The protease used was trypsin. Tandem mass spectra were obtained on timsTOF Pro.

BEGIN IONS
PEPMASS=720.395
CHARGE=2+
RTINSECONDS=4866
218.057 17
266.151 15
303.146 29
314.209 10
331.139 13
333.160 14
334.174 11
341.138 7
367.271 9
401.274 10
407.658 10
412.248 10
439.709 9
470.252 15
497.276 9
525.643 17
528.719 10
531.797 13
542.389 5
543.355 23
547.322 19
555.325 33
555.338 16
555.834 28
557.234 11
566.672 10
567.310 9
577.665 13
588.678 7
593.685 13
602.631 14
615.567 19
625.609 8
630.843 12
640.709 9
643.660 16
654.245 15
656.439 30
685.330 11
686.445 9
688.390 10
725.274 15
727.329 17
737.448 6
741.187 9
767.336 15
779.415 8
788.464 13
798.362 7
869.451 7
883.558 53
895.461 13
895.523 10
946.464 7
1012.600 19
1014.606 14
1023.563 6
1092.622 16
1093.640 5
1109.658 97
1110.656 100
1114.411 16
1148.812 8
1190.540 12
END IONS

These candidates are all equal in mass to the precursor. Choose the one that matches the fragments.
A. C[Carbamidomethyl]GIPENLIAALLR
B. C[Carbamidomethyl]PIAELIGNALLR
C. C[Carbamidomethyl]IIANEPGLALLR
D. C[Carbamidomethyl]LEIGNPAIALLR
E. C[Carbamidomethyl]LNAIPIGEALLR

Option A, C[Carbamidomethyl]GIPENLIAALLR.

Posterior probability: 99%
Interpreted peaks: b2 = 218.057 | a3 = 303.146 | b3 = 331.139 | internal-NLIA = 412.248 | internal-ENLI = 470.252 | y5 = 543.355 | y10(2+) = 555.338 | b5 = 557.234 | internal-PENLI = 567.310 | b6-NH3 = 654.245 | y6 = 656.439 | b7-NH3 = 767.336 | y8 = 883.558 | y9 = 1012.600 | y10-NH3 = 1092.622 | y10 = 1109.658 | y10 isotope = 1110.656